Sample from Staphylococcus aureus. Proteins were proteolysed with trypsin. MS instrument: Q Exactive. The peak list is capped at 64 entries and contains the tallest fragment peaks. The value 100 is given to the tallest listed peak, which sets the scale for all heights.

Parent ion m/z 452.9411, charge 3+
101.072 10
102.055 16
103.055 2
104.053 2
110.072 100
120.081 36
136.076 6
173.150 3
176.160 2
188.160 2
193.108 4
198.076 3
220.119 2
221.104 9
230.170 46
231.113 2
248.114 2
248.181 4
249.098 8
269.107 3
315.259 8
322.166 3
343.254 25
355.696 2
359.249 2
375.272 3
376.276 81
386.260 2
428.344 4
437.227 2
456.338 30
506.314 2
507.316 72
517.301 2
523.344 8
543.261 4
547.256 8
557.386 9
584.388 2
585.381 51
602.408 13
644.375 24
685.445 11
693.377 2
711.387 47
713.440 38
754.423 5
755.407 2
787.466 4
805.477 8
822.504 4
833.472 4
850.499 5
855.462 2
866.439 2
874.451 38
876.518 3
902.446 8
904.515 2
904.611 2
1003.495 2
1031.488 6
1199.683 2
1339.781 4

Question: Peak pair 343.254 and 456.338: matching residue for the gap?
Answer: Taking the difference yields 113.084, in agreement with leucine or isoleucine (L/I), residue mass 113.084.

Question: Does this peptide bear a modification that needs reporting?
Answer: Yes, a TMT 6/10/11-plex tag on the N-terminus and a TMT 6/10/11-plex tag on K7.

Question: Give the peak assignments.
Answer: 376.276 y1 | 507.316 y2 | 644.375 y3 | 343.254 b1 | 456.338 b2 | 585.381 b3 | 713.440 b4 | 850.499 b5 | 359.249 y1-NH3 | 754.423 y4-H2O | 755.407 y4-NH3 | 833.472 b5-NH3 | 315.259 a1 | 428.344 a2 | 557.386 a3 | 685.445 a4 | 822.504 a5 | 269.107 HM internal | 101.072 imm Q | 102.055 imm E | 104.053 imm M | 110.072 imm H | 230.170 whole tag

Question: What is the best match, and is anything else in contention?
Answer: (tmt)-LLEQHMK(tmt)
Conf.: high, 99%
Lower-ranked matches: none